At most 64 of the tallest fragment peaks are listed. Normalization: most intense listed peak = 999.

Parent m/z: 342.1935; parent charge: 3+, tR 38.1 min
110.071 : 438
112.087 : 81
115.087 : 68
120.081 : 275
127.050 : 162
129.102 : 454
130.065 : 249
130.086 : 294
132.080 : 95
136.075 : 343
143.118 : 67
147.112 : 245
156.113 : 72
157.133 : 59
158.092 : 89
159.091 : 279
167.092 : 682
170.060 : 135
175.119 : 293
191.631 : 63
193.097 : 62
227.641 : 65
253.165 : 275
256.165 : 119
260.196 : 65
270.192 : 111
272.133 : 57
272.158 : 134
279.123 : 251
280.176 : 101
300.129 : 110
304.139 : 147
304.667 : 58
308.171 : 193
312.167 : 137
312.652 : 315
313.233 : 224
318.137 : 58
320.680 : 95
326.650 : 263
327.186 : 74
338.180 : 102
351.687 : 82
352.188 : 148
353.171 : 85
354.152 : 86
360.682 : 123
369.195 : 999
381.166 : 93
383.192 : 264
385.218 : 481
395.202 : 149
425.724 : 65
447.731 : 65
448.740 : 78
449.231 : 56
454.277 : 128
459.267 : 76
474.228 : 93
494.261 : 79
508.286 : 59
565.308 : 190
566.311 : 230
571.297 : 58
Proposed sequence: IRDWH(+57.02)LK
Estimated confidence: highly likely
Explained intensity: 32%; Backbone bonds with an ion: 5 of 6; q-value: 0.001; Source protein: Keratin, type I cytoskeletal 13 (KRT13, P13646); Residues whose order the peaks leave open: I1-R2
Identified fragments:
110.071 : 438 = Imm-H
112.087 : 81 = Imm-R-NH3
115.087 : 68 = none
120.081 : 275 = none
127.050 : 162 = none
129.102 : 454 = y1-H2O
130.065 : 249 = none
130.086 : 294 = y1-NH3
132.080 : 95 = none
136.075 : 343 = none
143.118 : 67 = none
147.112 : 245 = y1
156.113 : 72 = none
157.133 : 59 = none
158.092 : 89 = none
159.091 : 279 = Imm-W
167.092 : 682 = none
170.060 : 135 = none
175.119 : 293 = none
191.631 : 63 = none
193.097 : 62 = none
227.641 : 65 = y3 2+
253.165 : 275 = b2-NH3
256.165 : 119 = none
260.196 : 65 = y2
270.192 : 111 = b2
272.133 : 57 = none
272.158 : 134 = none
279.123 : 251 = none
280.176 : 101 = none
300.129 : 110 = none
304.139 : 147 = none
304.667 : 58 = none
308.171 : 193 = none
312.167 : 137 = y4-NH3 2+
312.652 : 315 = none
313.233 : 224 = none
318.137 : 58 = none
320.680 : 95 = y4 2+
326.650 : 263 = none
327.186 : 74 = none
338.180 : 102 = none
351.687 : 82 = none
352.188 : 148 = none
353.171 : 85 = none
354.152 : 86 = none
360.682 : 123 = none
369.195 : 999 = none
381.166 : 93 = none
383.192 : 264 = b5 2+
385.218 : 481 = b3
395.202 : 149 = none
425.724 : 65 = none
447.731 : 65 = y6-NH3 2+
448.740 : 78 = none
449.231 : 56 = none
454.277 : 128 = y3
459.267 : 76 = none
474.228 : 93 = none
494.261 : 79 = none
508.286 : 59 = none
565.308 : 190 = none
566.311 : 230 = none
571.297 : 58 = b4

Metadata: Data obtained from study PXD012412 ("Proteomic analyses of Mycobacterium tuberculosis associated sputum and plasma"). The study's record names Mycobacterium tuberculosis and Homo sapiens. Proteomic survey of sputum and blood plasma from people with active tuberculosis, latent tuberculosis and healthy individuals, aiming to find biomarkers that distinguish infection outcomes. Sample conditions: extract: FASP tryptic digest. Protease for the digest: trypsin. Peptides were fragmented with HCD and the spectra were recorded on Q Exactive.